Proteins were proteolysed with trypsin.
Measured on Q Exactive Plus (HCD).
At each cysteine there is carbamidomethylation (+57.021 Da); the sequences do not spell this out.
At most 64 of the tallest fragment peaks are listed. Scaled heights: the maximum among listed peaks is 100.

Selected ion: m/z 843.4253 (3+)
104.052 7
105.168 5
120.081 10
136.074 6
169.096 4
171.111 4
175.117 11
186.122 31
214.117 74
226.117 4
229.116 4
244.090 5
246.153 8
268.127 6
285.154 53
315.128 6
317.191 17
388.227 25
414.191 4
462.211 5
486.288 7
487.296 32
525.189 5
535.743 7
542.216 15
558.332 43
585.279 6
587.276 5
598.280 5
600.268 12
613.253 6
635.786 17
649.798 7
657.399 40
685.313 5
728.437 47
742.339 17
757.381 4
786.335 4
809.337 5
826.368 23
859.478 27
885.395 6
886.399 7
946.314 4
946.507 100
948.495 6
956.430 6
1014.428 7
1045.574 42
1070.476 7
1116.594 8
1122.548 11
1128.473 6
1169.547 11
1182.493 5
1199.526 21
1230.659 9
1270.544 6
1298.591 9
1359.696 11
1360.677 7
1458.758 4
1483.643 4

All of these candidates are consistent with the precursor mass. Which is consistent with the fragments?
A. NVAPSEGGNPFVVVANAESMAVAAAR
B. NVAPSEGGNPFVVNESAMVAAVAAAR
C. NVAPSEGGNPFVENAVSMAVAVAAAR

The peptide is NVAPSEGGNPFVENAVSMAVAVAAAR (C). The b and y ion matches total 15 for A, 17 for B and 22 for C.

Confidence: high
Assigned peaks: y10 (946.507) | b2 (214.117) | b3 (285.154) | y8 (728.437) | y6 (558.332) | y11 (1045.574) | y7 (657.399) | y5 (487.296) | a2 (186.122) | y9 (859.478) | y4 (388.227) | b9 (826.368) | y3 (317.191) | int. PSEGGN (542.216) | y14 (1359.696) | y23 2+ (1122.548) | b12 (1169.547) | y1 (175.117) | immonium F (120.081) | b13 (1298.591) | y13 (1230.659) | y2 (246.153) | b11 (1070.476) | immonium M (104.052) | b3-NH3 (268.127) | int. ENA (315.128) | b9-NH3 (809.337) | int. EN (244.090) | b6 (598.280) | int. PFVEN (587.276) | y15 (1458.758) | int. VA (171.111) | int. AP (169.096) | int. VE (229.116)